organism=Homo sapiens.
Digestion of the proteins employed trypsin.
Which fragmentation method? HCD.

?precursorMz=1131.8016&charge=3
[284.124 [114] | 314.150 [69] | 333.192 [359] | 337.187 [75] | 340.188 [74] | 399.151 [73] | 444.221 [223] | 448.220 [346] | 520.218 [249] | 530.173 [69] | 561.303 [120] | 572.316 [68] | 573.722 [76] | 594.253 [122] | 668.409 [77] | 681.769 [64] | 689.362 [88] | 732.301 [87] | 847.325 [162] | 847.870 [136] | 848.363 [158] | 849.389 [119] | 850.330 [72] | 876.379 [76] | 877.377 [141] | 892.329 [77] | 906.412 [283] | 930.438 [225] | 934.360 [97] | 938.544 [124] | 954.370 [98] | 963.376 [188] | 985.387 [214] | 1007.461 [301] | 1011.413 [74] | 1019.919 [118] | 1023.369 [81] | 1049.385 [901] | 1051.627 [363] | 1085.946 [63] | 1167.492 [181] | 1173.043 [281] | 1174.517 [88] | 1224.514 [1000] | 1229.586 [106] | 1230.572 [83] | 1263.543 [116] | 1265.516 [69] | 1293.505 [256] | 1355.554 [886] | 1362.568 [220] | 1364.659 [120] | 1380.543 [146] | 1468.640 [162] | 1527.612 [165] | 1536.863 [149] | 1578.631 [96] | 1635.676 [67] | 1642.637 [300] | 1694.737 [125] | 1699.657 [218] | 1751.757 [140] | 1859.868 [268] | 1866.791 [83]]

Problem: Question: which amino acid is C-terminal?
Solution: K, that is, lysine.

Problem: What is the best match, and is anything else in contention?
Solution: M[+15.9949]RSEPDDSDPFSFDGPEIMGC[+57.0215]TGC[+57.0215]QIDWK
Reliability: secure, 99%

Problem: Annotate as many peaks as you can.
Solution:
333.192 y2+
448.220 y3+
561.303 y4+
689.362 y5+
849.389 y6+
906.412 y7+
1007.461 y8+
1167.492 y9+
1224.514 y10+
1355.554 y11+
1468.640 y12+
1694.737 y14+
847.870 y14++
1751.757 y15+
876.379 y15++
1866.791 y16+
520.218 b4+
732.301 b6+
847.325 b7+
934.360 b8+
1049.385 b9+
573.722 b10++
1293.505 b11+
1380.543 b12+
1527.612 b13+
1642.637 b14+
1699.657 b15+
850.330 b15++
963.376 b17++
1019.919 b18++
1265.516 y22-NH3++
985.387 b9-CH4SO+
681.769 b12-H2O++
1578.631 b14-CH4SO+
954.370 b17-H2O++
1011.413 b18-NH3++
284.124 internal-GPE
340.188 internal-PEI
399.151 internal-DGPE
530.173 internal-PDDSD
594.253 internal-PFSFD

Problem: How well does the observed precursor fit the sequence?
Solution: The mass error is +2.9 ppm, as the calculated m/z is 1131.7983.

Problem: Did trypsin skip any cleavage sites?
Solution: 1 in total, after R2.

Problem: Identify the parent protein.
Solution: Nucleosome assembly protein 1-like 1 (NAP1L1, P55209), residues 235 to 263.